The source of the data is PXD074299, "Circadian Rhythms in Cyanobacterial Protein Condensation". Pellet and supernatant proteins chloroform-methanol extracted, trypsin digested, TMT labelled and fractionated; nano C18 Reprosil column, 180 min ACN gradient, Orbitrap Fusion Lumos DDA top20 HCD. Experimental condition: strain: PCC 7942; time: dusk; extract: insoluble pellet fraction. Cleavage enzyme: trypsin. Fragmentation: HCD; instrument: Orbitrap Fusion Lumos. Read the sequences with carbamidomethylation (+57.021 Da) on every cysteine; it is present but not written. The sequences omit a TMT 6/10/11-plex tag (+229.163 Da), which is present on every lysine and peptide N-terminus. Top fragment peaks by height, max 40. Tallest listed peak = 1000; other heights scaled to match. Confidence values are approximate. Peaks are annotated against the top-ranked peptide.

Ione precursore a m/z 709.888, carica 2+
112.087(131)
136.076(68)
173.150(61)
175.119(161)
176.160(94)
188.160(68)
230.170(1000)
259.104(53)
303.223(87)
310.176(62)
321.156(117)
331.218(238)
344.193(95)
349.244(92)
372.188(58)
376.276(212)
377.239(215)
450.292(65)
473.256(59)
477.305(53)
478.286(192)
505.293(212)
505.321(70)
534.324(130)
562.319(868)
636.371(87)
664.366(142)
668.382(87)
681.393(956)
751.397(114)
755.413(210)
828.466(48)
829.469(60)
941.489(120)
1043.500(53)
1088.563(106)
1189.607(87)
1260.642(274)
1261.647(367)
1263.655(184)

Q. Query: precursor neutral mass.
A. It comes to 1417.761 Da, via (m/z − 1.00728) × 2.

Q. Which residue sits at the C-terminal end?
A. K, lysine.

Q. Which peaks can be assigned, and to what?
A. immonium Y (136.076), tag ion (230.170), a1 (303.223), b1 (331.218), y1 (376.276), a2 (450.292), b2 (478.286), y2 (505.321), a3 (636.371), b3 (664.366), y3 (668.382), b4 (751.397), y4 (755.413), y5 (941.489), b6 (1043.500), y6 (1088.563)

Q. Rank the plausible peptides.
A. TFWSYEK
Estimated confidence: 0.99
Not ruled out: nothing close